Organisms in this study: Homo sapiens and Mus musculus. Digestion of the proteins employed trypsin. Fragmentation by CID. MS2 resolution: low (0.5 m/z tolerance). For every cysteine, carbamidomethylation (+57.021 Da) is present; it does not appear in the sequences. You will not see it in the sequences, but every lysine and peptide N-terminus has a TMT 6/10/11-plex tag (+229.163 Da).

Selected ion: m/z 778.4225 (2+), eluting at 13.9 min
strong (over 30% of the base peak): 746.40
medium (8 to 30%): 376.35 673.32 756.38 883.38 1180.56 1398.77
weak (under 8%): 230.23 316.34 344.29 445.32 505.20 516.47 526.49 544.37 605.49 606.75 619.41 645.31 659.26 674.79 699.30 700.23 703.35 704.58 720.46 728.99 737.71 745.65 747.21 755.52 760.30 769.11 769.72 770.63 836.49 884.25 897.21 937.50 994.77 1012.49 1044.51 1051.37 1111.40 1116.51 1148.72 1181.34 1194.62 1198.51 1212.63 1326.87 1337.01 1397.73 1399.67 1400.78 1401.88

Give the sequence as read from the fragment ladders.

A precursor at m/z 778.4225 with charge 2+ means a neutral mass of 1554.830 Da.

Reading the y ions from the C-terminus, with water plus a proton (19.018) as the start:
y1 376.35: +357.33 = K(+229.16)
y3 619.41: +243.06 = a gap that fits D + Q, or E + N, or G + W, or R + S (order open)
y4 720.46: +101.05 = T
y5 883.38: +162.92 = Y
y6 1012.49: +129.11 = E
y8 1212.63: +200.14 = a gap that fits A + E, or L/I + S, or T + V (order open)
Gap from the last y ion to MH+: 343.21 = tentatively N, or G + G, after taking off the terminal +229.16

b ions: N-terminus first, starting mass one proton (1.007):
b? 344.29: +343.28 = tentatively N, or G + G, after taking off the terminal +229.16
b? 445.32: +101.03 = T
b? 544.37: +99.05 = V
b? 673.32: +128.95 = E
b? 836.49: +163.17 = Y
b? 937.50: +101.01 = T
b? 1180.56: +243.06 = a gap that fits D + Q, or E + N, or G + W, or R + S (order open)
Interval from the last b ion to the full peptide (MH+ less H2O): 357.27 = K(+229.16)

These singly charged ions give only part of the sequence: [gap 343.28]TVEYT[gap 243.06]K.

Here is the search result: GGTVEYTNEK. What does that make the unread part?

343.28 = [TMT6plex]-GG (calculated 343.206)
243.06 = NE (calculated 243.086)
Its calculated mass is 1554.830 Da, and the precursor gives 1554.830.

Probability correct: 99%
Annotation:
y1: 376.35
y3: 619.41
y4: 720.46
y5: 883.38
y6: 1012.49
y8: 1212.63
b2: 344.29
b3: 445.32
b4: 544.37
b5: 673.32
b6: 836.49
b7: 937.50
b9: 1180.56
y4-17: 703.35
y8-18: 1194.62
a4: 516.47
y5 13C: 884.25